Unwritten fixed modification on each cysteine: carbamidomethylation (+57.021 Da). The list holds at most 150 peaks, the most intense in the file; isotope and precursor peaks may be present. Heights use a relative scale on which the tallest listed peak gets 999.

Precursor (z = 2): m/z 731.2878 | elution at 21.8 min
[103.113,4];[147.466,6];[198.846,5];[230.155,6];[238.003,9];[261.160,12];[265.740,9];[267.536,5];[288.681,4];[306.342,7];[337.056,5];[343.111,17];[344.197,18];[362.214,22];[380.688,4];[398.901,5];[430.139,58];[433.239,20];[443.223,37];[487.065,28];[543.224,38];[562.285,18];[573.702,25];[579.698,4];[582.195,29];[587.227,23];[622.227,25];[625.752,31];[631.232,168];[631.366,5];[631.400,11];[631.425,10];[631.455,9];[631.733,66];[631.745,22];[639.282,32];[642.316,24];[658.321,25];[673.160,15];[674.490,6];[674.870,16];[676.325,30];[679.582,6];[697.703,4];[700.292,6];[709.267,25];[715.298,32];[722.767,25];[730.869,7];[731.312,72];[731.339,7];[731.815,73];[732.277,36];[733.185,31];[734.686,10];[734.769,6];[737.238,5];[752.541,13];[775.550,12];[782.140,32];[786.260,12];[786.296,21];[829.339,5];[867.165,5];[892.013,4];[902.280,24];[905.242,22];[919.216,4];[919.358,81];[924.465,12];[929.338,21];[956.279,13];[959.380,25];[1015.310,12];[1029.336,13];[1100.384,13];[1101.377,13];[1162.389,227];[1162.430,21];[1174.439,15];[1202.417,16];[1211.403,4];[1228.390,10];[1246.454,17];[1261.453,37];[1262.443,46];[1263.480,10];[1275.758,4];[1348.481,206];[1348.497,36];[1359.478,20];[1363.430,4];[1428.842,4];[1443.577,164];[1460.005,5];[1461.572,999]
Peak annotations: {"261.160": "y3", "433.239": "y5", "562.285": "y6", "676.325": "y7", "919.358": "y8", "1162.389": "y9", "1261.453": "y10", "631.232": "y10++", "1348.481": "y11", "543.224": "b4", "786.260": "b5", "1029.336": "b7", "1100.384": "b8", "344.197": "y4-H2O", "658.321": "y7-H2O", "622.227": "y10-H2O++", "722.767": "prec-NH3++", "1461.572": "prec", "430.139": "SVY(+79.97) internal"}
Leading candidate: ISVY(+79.97)Y(+79.97)NEATGGK, 0.99
Mods: phosphorylation on Y4 and phosphorylation on Y5; Formula: C58H90N14O26P2; Theoretical neutral mass: 1460.5626 Da; Mass error: -1.1 ppm; Bond coverage: 9 of 11; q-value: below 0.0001; Organism: Homo sapiens

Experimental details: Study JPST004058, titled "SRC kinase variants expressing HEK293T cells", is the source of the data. The material is from Homo sapiens. The digesting enzyme was trypsin.